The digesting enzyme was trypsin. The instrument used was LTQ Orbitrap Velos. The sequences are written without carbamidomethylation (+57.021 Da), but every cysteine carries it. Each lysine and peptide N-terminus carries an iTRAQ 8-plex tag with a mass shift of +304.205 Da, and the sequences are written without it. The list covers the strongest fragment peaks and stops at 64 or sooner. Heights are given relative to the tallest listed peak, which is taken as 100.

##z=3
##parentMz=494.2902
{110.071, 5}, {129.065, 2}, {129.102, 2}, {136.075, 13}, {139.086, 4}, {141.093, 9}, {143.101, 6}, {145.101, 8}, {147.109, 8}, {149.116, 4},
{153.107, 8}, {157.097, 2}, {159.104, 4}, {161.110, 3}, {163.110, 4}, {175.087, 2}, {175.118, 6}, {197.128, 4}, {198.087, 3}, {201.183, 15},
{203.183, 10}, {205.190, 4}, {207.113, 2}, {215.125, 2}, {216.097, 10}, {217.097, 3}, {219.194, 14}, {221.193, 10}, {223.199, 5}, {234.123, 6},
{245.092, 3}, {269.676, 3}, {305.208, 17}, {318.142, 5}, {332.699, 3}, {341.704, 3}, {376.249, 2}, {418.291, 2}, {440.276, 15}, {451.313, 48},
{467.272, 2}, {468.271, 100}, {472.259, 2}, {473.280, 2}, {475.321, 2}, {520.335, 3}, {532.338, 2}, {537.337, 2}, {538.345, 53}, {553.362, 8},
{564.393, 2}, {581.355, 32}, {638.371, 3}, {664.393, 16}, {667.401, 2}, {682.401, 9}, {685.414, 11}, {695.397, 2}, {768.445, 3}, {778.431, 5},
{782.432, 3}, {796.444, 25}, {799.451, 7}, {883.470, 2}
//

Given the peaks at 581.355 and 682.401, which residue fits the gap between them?
Spacing 101.046 -> threonine (T), residue mass 101.048.

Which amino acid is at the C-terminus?
Lysine, symbol K.

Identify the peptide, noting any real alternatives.
YITNFSK
Estimated confidence: very strong

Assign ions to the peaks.
b1 468.271
y2 538.345
y1 451.313
b2 581.355
b4 796.444
intact tag 305.208
b3-18 664.393
a1 440.276
imm Y 136.075
y3 685.414
int TN 216.097
b3 682.401
a2 553.362
y4 799.451
b4-18 778.431
int TN-18 198.087
a4 768.445
y2-18 520.335
y4-17 782.432
y2(2+) 269.676
y5-17 883.470
y3-18 667.401

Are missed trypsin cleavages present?
Count: 0.

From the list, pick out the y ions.
y1, y2, y3 and y4.

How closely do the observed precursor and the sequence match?
With a calculated m/z of 494.2922, the error comes to -4.0 ppm.

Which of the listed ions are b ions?
b1, b2, b3 and b4.